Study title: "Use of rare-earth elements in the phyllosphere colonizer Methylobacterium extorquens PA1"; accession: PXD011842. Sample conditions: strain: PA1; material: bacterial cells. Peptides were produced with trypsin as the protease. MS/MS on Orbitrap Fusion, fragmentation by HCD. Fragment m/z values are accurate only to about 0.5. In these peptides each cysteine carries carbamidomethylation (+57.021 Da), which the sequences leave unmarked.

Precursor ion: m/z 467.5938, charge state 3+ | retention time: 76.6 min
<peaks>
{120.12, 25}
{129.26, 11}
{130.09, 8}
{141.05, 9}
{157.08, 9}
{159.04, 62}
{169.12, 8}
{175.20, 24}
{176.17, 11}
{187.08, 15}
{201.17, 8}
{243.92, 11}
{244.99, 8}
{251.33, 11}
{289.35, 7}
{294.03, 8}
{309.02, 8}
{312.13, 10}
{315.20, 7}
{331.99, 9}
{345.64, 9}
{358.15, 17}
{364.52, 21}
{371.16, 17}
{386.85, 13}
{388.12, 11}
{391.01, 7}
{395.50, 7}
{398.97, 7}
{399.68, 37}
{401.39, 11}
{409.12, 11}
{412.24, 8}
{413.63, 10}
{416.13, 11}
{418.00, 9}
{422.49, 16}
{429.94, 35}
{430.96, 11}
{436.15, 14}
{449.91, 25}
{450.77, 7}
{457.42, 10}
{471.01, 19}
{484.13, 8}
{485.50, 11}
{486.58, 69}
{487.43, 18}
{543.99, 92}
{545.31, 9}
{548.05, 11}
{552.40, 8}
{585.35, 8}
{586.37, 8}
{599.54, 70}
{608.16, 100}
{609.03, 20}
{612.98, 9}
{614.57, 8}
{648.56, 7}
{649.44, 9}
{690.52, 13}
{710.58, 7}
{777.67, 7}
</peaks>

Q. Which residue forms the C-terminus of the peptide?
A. R, that is, arginine.

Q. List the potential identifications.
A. DAQDLMLLLGRR
Confidence: high, 99%
Other contenders: none in contention

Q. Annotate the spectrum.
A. 159.04 a2 | 169.12 b2-H2O | 175.20 y1 | 187.08 b2 | 251.33 y4++ | 315.20 b3 | 364.52 y6++ | 388.12 y3 | 412.24 b4-H2O | 429.94 y7++ | 486.58 y8++ | 543.99 y9++ | 608.16 y10++

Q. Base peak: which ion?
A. The signal at m/z 608.16 corresponds to y10++, namely the last 10 residues (QDLMLLLGRR), charge 2+.

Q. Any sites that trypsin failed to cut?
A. 1 skipped, after R11.

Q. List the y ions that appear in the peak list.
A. y1, y3, y4, y6, y7, y8, y9 and y10.